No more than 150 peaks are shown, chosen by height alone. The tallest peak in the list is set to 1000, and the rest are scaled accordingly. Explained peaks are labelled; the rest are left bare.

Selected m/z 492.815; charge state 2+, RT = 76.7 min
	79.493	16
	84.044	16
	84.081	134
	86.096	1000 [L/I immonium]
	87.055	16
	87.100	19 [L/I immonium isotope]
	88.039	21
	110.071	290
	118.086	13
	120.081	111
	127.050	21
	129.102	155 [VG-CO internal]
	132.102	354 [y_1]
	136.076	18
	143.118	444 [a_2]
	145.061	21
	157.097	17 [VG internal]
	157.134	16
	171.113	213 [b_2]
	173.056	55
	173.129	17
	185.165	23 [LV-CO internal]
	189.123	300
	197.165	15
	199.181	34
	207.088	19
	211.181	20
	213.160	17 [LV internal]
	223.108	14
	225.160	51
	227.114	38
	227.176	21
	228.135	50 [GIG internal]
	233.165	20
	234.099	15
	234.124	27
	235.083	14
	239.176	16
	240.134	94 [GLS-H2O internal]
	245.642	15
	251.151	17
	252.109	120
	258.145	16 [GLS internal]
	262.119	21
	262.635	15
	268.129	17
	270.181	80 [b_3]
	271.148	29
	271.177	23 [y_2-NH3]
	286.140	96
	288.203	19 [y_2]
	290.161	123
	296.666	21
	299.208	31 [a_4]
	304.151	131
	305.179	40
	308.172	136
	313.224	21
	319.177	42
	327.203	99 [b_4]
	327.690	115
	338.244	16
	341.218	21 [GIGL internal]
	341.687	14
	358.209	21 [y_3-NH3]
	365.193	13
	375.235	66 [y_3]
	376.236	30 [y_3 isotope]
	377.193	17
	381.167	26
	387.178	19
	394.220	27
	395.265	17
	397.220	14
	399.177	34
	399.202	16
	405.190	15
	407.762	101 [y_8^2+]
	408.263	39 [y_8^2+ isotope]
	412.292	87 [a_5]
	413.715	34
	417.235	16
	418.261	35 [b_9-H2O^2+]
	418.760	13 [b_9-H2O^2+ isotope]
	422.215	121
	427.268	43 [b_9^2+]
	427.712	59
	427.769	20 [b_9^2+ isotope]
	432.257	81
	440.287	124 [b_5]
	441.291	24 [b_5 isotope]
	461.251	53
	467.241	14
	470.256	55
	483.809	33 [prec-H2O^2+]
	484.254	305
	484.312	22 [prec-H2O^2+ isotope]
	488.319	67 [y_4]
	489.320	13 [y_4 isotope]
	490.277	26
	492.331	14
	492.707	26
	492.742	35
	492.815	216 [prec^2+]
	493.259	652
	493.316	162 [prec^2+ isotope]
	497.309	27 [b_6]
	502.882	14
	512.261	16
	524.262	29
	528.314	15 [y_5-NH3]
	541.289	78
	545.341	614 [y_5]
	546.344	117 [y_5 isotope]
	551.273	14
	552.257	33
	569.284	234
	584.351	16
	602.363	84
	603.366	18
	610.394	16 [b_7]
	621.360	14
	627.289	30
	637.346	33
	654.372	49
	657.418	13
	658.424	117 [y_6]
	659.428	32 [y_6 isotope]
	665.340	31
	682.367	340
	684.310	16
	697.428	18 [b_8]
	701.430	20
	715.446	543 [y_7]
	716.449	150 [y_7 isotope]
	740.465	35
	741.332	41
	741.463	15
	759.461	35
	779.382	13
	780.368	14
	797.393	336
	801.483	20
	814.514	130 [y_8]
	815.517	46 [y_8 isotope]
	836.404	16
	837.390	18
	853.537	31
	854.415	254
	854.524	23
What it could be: {"GLVGIGLSRL": "high, 99%"}
PTMs: none; Formula: C44H81N13O12; Matched intensity: 48%; Bonds covered: 8 of 9; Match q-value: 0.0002; Protein: Squalene synthase (FDFT1, P37268); Measured neutral mass: 983.615 Da

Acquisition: The biological material was derived from Homo sapiens. Conditions of this sample: run type: fraction series; strain: SK-N-MC expressing HLA-A*02:01; material: cells; health: Ewing sarcoma; treatment: interferon gamma; dose: 100 IU/mL; time: 24 h; extract: HLA class I peptides (bb7.2 immunoprecipitation); fraction: 9. The peptides were analyzed without enzymatic digestion. Instrument and fragmentation method: Orbitrap Fusion, HCD.